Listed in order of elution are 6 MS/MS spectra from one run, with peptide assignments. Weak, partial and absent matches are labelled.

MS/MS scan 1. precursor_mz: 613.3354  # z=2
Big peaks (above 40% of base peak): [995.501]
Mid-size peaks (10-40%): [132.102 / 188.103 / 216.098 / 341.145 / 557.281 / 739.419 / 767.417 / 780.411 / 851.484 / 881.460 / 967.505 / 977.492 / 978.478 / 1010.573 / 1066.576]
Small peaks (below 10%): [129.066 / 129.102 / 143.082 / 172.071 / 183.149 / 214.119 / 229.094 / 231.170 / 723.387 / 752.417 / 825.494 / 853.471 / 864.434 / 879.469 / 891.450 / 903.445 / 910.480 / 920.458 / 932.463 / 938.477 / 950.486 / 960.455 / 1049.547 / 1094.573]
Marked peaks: {"y1": 132.102, "y2": 231.170, "y8": 825.494, "y10": 1010.573, "b2": 216.098, "b5": 557.281, "b7": 767.417, "b8": 881.460, "b9": 938.477, "b10": 995.501, "b11": 1094.573, "b8-NH3": 864.434, "b10-H2O": 977.492, "b10-NH3": 978.478, "a2": 188.103, "a7": 739.419, "a9": 910.480, "a10": 967.505, "a11": 1066.576, "NG internal": 172.071, "GGV internal": 214.119, "NGG internal": 229.094}
Call: NTGQRPLNGGVL (confidence 0.99)
Residues the ladder does not order: N1-T2, G3-Q4, P6-L7

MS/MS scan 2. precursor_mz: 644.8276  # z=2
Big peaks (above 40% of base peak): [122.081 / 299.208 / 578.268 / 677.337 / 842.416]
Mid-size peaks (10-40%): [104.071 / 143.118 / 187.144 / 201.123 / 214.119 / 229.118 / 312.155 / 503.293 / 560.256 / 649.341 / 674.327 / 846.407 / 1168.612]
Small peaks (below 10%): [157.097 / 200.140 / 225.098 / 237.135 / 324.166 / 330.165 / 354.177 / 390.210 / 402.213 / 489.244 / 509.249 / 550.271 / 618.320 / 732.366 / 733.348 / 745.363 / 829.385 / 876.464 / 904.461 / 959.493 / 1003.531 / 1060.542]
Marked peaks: {"y5": 503.293, "y6": 618.320, "y7": 732.366, "y8": 846.407, "y9": 959.493, "y10": 1060.542, "b2": 229.118, "b3": 330.165, "y8-NH3": 829.385, "b3-H2O": 312.155, "a2": 201.123}
Call: DITLNNN(deam)GASRL (confidence 0.98)
Residues the ladder does not order: D1-I2, G8-L12

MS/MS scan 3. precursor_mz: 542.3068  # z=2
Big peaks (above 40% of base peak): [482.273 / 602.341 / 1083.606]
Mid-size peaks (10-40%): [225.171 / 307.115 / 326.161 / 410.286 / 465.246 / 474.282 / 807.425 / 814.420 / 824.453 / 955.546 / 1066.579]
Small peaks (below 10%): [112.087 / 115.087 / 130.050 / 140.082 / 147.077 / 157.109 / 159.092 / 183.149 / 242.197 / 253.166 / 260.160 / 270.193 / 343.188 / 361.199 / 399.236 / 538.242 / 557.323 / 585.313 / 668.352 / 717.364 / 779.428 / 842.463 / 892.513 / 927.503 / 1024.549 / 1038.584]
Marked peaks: {"y1": 147.077, "y2": 260.160, "y4": 602.341, "y5": 717.364, "y6": 814.420, "y7": 927.503, "b2": 270.193, "b4": 482.273, "b5": 668.352, "b6": 824.453, "y1-NH3": 130.050, "y3-NH3": 399.236, "y4-NH3": 585.313, "b2-NH3": 253.166, "b4-NH3": 465.246, "b6-NH3": 807.425, "a2": 242.197, "prec": 1083.606, "WR internal": 343.188, "immonium R-NH3": 112.087, "immonium W": 159.092}
Call: RLPDWRLQ (confidence 0.99)
Residues the ladder does not order: none

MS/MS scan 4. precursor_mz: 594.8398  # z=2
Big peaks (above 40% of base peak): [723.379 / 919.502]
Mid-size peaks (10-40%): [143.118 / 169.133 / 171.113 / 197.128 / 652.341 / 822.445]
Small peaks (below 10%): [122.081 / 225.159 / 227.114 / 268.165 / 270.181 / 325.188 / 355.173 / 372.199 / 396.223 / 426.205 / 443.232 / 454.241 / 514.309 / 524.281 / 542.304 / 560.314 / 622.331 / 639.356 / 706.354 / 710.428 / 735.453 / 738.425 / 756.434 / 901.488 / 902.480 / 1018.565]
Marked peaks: {"y4": 524.281, "y6": 652.341, "y7": 723.379, "y8": 822.445, "y9": 919.502, "y10": 1018.565, "b2": 171.113, "b3": 270.181, "y7-NH3": 706.354, "y9-H2O": 901.488, "y9-NH3": 902.480, "a2": 143.118, "VP-CO internal": 169.133, "VP internal": 197.128, "PVA internal": 268.165, "PVAG internal": 325.188, "GASR internal": 372.199, "PVAGA internal": 396.223}
Call: GLVPVAGASRVY (confidence 0.75)

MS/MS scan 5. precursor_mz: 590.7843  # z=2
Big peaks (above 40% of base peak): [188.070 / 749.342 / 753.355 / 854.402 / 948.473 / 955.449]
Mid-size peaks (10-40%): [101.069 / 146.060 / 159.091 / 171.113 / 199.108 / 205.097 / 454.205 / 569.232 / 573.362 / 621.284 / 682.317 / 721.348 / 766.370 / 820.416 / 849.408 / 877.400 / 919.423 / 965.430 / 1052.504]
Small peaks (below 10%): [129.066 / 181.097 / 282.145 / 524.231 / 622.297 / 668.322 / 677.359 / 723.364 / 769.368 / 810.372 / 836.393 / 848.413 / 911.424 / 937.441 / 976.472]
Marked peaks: {"y1": 205.097, "y4": 569.232, "y5": 682.317, "y6": 753.355, "y7": 854.402, "y8": 955.449, "y9": 1052.504, "b2": 129.066, "b8": 749.342, "b9": 877.400, "b10": 976.472, "y7-H2O": 836.393, "y8-H2O": 937.441, "a2": 101.069, "a8": 721.348, "a9": 849.408, "a10": 948.473, "PT-CO internal": 171.113, "PT-H2O internal": 181.097, "PT internal": 199.108, "PTTAID(na) internal": 621.284, "immonium W": 159.091}
Call: GAPTTAIDQVW plus a sodium ion in place of a proton (+21.982 Da), site not determined (confidence 0.90)

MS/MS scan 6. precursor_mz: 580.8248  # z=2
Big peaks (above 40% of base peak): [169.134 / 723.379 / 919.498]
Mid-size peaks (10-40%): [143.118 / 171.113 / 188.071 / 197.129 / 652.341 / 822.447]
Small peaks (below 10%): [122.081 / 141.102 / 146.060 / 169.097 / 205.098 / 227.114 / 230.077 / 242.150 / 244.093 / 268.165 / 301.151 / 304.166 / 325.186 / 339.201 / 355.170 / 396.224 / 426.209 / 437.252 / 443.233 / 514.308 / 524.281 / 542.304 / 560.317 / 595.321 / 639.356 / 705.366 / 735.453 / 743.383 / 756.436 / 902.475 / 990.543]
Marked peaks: {"y3": 437.252, "y4": 524.281, "y5": 595.321, "y6": 652.341, "y7": 723.379, "y8": 822.447, "y9": 919.498, "y10": 990.543, "b2": 171.113, "b3": 242.150, "b4": 339.201, "y7-H2O": 705.366, "y9-NH3": 902.475, "a2": 143.118, "AP-CO internal": 141.102, "AP internal": 169.097, "PV-CO internal": 169.134, "PV internal": 197.129, "APV internal": 268.165, "PVAG internal": 325.186, "PVAGA internal": 396.224}
Call: GLAPVAGASRVY (confidence 0.75)

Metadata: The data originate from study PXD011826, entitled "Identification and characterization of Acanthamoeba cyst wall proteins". The sample was prepared from Acanthamoeba castellanii str. Neff. Proteomic identification of cyst wall proteins of Acanthamoeba castellanii from purified mature cyst walls. Biological replicates were digested in solution or in gel with trypsin or chymotrypsin and analysed by LC-MS/MS to identify lectin families. Recorded for this sample: strain: Neff; material: purified mature cyst walls. Peptides were produced with chymotrypsin as the protease.